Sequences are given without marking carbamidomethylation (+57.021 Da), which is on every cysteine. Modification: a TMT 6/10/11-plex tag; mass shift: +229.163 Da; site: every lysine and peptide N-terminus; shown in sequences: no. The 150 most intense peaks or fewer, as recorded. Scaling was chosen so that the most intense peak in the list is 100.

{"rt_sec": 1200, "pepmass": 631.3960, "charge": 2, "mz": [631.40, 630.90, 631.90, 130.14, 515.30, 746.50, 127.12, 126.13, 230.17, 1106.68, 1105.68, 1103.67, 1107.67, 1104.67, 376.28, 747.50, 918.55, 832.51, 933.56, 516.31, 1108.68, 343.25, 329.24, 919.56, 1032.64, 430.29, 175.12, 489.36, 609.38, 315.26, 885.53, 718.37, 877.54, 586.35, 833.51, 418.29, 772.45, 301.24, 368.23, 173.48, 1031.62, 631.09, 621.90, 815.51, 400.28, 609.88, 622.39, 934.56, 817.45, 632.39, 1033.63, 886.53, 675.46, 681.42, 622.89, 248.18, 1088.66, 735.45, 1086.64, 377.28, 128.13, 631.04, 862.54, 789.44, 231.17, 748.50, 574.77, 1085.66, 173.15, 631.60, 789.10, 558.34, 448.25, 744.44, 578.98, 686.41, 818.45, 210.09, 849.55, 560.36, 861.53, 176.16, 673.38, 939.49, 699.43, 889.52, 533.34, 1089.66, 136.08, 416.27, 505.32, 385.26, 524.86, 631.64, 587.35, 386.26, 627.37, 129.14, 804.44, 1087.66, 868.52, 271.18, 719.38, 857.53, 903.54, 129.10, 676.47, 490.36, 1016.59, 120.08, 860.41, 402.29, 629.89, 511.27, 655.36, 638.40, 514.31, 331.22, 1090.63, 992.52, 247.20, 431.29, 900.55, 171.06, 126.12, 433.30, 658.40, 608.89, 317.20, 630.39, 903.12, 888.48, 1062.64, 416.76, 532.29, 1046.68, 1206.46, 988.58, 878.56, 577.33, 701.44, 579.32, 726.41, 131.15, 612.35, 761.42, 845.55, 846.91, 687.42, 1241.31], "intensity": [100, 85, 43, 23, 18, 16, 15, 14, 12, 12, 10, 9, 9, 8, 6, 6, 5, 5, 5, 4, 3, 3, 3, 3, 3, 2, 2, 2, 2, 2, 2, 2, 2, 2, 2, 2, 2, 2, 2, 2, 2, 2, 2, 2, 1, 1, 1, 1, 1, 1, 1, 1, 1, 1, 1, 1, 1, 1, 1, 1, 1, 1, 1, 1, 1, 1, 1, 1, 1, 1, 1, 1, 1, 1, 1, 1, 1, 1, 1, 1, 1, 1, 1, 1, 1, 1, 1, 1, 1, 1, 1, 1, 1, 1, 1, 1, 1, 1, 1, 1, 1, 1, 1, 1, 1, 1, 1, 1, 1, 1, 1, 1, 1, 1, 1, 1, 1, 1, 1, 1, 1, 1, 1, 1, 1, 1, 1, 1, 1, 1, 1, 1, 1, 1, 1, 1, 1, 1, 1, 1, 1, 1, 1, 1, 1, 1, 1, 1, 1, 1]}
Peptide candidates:
* VTPPGPVPLR | high, 99%
Precursor mass error: +1.4 ppm
Matched intensity: 19%
Bonds covered: 7 of 9
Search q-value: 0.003
Protein: Uncharacterized protein (CHLRE_12g534450v5, A8IVP1)
Species: Chlamydomonas reinhardtii
Peaks accounted for:
126.12 reporter
126.13 reporter
127.12 reporter
128.13 reporter
129.14 reporter
130.14 reporter
131.15 reporter
175.12 y1
230.17 intact tag
231.17 intact tag M+1
271.18 y2-NH3
301.24 a1
329.24 b1
368.23 y7++
385.26 y3
402.29 a2
416.76 y8++
430.29 b2
431.29 b2 M+1
622.39 parent-H2O++
622.89 parent-H2O++ M+1
638.40 y6
681.42 b5
735.45 y7
832.51 y8
833.51 y8 M+1
849.55 a7
877.54 b7
933.56 y9
934.56 y9 M+1

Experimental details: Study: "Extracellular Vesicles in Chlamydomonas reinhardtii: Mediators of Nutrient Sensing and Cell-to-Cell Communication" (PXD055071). The biological source of the sample is Chlamydomonas reinhardtii. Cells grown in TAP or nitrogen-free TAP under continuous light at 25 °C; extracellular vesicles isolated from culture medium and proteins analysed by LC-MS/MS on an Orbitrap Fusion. Conditions of this sample: material: extracellular vesicles from culture medium. Digestion protease: trypsin. Spectra were recorded on Orbitrap Fusion using HCD fragmentation.